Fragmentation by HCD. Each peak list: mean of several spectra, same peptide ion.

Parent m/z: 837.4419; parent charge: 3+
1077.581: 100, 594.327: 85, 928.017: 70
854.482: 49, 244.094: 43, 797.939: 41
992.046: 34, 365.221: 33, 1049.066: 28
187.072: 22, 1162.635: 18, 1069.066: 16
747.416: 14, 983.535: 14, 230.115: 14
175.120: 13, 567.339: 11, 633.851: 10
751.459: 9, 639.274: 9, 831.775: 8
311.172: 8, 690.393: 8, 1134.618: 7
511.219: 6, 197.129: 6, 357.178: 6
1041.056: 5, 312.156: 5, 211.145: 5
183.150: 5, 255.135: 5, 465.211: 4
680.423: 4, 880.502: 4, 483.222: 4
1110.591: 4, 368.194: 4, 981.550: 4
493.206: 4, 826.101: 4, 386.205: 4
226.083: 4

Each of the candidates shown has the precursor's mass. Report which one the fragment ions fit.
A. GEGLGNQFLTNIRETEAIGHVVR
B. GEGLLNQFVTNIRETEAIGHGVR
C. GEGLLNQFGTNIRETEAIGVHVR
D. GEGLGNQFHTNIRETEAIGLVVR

Answer A: GEGLGNQFLTNIRETEAIGHVVR.

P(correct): 0.99
Fragment ions: 175.120: y1; 187.072: b2; 226.083: b3-18; 244.094: b3; 357.178: b4; 511.219: b6-17; 567.339: y5; 633.851: y11^2; 639.274: b7-17; 680.423: y6; 690.393: y12^2; 747.416: y13^2; 751.459: y7; 797.939: y14^2; 831.775: p-17^3; 854.482: y15^2; 880.502: y8; 928.017: y16^2; 981.550: y9; 983.535: y17-17^2; 992.046: y17^2; 1049.066: y18^2; 1069.066: y19-17^2; 1077.581: y19^2; 1110.591: y10; 1162.635: y21^2